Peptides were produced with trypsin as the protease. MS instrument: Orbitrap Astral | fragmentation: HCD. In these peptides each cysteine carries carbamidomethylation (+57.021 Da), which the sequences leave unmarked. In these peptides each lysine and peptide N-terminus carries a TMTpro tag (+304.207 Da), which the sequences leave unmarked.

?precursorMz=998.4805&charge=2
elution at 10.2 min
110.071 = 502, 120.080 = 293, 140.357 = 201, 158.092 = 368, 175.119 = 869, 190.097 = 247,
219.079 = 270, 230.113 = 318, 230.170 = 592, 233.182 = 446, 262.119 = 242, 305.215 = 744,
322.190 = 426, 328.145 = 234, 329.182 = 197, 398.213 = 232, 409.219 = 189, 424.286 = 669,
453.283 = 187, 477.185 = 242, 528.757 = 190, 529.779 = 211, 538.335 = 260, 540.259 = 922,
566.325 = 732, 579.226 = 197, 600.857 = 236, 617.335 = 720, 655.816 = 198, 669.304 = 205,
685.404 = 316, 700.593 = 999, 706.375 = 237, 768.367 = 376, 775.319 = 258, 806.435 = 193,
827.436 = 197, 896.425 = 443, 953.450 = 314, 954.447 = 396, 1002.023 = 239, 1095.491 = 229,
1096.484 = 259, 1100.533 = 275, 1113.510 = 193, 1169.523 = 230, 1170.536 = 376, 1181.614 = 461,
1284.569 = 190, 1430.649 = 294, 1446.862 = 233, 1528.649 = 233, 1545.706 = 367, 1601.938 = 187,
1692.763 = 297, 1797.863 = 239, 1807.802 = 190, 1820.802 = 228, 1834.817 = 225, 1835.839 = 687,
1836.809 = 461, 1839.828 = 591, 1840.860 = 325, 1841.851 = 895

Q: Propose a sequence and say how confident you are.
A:
* FNFNGDTQVEMSFR [very high, 98%]

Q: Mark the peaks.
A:
  120.080 Imm-F
  158.092 y1-NH3
  175.119 y1
  305.215 cleaved tag
  322.190 y2
  329.182 internal TQV
  409.219 y3
  424.286 a1
  538.335 a2
  540.259 y4
  566.325 b2
  669.304 y5
  685.404 a3
  768.367 y6
  827.436 b4
  896.425 y7
  1100.533 b7
  1169.523 y10